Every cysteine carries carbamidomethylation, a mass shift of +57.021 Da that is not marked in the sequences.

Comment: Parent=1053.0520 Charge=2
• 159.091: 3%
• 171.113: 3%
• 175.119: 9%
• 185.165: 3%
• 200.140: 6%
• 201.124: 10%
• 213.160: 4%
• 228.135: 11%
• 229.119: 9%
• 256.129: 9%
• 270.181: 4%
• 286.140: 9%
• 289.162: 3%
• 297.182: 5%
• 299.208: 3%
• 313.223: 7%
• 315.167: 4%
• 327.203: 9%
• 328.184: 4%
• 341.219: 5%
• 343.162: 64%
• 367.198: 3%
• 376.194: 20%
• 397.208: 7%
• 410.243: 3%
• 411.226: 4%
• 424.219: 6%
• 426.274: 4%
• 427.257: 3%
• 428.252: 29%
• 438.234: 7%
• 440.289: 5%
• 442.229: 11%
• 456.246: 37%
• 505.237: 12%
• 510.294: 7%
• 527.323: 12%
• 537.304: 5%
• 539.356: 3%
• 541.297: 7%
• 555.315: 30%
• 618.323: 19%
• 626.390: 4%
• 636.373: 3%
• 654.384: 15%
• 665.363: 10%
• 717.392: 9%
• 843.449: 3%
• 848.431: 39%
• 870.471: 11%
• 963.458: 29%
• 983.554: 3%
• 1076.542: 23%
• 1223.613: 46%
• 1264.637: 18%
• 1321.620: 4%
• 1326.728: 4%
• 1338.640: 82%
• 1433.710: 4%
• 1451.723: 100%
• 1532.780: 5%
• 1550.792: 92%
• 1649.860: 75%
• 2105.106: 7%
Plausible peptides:
* DLGGIVVIDFIDMVLESNR | confident, 99%
Chemical formula: C93H153N23O30S
Theoretical neutral mass: 2104.0874 Da
Share of listed intensity explained: 86%
Backbone bonds with an ion: 17 of 18
Protein: Ribonuclease E (rne, A0ABY3Z6B9)
Protein's organism: Streptomyces rimosus
Precursor neutral mass: 2104.089 Da
Residues the ladder does not order: D1-L2
Annotated peaks:
175.119 y1
289.162 y2
376.194 y3
505.237 y4
618.323 y5
717.392 y6
848.431 y7
963.458 y8
1076.542 y9
1223.613 y10
1338.640 y11
1451.723 y12
1550.792 y13
1649.860 y14
229.119 b2
286.140 b3
343.162 b4
456.246 b5
555.315 b6
654.384 b7
1321.620 y11-NH3
1433.710 y12-H2O
1532.780 y13-H2O
438.234 b5-H2O
537.304 b6-H2O
636.373 b7-H2O
201.124 a2
315.167 a4
428.252 a5
527.323 a6
626.390 a7
2105.106 precursor
171.113 int. LG
185.165 int. IV-CO
213.160 int. IV
228.135 int. LGG
270.181 int. GIV
327.203 int. GGIV
341.219 int. LGGI
427.257 int. VVID

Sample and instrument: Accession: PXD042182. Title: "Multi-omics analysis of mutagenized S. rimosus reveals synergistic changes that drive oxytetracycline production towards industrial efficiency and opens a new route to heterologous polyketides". organism=Streptomyces rimosus subsp. rimosus. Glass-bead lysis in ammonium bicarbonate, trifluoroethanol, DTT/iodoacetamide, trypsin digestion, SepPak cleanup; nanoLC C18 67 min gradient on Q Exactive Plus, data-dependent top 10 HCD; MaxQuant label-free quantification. Sample conditions: material: cells. The peptides result from digestion with trypsin. Fragment m/z values are singly charged equivalents where a charge could be assigned, and as recorded otherwise.